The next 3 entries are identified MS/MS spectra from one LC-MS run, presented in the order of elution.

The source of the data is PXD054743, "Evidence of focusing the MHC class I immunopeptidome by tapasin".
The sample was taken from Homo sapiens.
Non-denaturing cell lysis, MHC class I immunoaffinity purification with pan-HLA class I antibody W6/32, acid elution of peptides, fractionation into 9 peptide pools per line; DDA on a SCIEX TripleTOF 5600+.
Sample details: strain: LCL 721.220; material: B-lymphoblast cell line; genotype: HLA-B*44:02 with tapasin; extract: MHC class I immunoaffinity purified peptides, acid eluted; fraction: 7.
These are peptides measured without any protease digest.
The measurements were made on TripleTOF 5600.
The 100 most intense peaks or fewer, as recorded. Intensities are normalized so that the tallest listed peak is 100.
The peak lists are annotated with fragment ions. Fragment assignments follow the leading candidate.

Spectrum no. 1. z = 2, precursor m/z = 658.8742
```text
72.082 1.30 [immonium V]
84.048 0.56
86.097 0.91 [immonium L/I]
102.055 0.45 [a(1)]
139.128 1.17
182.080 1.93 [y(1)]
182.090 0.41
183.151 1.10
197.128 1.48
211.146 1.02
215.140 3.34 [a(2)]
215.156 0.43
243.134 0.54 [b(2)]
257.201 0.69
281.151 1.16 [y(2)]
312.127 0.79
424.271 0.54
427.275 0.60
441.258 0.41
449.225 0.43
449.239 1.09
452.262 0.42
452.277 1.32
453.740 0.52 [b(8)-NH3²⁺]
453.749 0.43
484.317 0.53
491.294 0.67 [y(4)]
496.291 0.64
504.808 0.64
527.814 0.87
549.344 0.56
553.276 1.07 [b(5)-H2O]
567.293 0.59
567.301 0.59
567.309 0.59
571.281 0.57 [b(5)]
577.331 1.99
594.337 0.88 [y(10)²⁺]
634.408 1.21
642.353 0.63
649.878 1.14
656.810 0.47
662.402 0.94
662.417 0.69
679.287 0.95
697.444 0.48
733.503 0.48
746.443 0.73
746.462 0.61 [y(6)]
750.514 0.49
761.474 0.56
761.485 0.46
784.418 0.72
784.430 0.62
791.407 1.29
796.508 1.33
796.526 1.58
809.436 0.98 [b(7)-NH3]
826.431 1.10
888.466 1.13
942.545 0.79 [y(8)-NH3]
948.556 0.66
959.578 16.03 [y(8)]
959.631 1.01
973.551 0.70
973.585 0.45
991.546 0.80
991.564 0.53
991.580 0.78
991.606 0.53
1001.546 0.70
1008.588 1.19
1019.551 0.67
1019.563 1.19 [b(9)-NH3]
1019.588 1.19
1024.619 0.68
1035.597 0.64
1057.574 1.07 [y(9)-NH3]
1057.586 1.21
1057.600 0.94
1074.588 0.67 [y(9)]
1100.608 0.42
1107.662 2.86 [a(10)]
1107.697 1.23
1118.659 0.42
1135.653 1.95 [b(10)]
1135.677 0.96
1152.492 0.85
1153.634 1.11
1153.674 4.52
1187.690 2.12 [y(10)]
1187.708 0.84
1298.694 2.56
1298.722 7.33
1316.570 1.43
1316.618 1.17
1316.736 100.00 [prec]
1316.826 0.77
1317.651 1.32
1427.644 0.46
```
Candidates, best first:
1. ELDGRVRPLVY, probability 90%
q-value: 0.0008; Taxon: Homo sapiens

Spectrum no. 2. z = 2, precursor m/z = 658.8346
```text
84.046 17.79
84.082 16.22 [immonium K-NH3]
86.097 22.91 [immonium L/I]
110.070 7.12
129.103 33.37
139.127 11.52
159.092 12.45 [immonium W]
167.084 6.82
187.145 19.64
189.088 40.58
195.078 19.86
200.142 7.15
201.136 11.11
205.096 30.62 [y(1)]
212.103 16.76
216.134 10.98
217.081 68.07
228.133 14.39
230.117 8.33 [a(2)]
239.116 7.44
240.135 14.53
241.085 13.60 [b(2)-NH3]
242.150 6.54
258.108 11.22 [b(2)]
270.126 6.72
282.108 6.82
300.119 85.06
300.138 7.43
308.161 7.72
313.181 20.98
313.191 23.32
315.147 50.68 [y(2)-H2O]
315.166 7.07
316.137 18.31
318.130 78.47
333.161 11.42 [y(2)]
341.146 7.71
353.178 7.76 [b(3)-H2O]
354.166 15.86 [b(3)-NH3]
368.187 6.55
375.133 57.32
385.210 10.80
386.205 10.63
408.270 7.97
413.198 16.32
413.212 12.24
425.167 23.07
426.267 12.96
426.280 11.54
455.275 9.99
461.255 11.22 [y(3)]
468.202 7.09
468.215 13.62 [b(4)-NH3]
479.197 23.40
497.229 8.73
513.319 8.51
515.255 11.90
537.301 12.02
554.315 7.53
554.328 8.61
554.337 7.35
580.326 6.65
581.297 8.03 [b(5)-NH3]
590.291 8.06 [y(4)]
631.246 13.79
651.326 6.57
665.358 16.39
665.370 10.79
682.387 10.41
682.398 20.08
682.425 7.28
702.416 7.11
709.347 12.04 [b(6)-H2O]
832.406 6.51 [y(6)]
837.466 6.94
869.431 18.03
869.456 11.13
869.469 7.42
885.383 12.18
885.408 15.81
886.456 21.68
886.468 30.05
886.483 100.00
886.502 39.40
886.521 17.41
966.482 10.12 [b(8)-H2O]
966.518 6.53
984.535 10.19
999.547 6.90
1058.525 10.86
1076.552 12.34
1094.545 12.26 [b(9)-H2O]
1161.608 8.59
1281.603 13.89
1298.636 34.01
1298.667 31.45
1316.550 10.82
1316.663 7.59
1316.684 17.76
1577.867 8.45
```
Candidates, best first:
1. QELNLEEKQW, probability 90%
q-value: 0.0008; Taxon: Homo sapiens

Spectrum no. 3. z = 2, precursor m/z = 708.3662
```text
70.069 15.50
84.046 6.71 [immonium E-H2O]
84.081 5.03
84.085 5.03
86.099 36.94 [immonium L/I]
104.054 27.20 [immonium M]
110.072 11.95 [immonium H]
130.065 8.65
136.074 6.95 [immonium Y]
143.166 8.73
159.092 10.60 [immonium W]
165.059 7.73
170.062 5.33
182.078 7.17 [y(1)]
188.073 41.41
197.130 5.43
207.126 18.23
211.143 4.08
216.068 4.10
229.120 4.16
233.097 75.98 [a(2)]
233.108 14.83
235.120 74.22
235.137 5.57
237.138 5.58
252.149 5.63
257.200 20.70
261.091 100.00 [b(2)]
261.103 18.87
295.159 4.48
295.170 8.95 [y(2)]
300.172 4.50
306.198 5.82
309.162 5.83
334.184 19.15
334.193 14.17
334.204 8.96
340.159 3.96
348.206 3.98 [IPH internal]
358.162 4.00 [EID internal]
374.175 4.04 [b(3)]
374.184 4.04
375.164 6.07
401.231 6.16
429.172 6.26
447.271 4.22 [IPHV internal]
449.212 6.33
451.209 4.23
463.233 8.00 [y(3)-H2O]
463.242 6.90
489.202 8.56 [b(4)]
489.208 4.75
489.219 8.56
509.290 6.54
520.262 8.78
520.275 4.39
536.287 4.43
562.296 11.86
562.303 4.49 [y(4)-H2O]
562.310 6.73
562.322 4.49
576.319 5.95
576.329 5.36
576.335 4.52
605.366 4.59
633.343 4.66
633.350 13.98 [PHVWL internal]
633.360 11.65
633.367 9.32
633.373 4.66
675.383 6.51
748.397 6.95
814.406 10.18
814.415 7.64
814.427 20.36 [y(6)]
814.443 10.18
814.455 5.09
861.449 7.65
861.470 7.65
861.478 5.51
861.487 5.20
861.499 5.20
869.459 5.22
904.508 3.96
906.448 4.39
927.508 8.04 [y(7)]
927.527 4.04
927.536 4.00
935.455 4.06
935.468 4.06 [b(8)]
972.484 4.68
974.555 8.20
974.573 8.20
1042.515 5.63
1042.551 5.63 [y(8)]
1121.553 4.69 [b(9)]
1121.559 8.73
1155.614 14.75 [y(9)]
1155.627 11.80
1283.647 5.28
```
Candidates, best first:
1. MEIDIPHVWLY, probability 90%
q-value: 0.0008; Taxon: Homo sapiens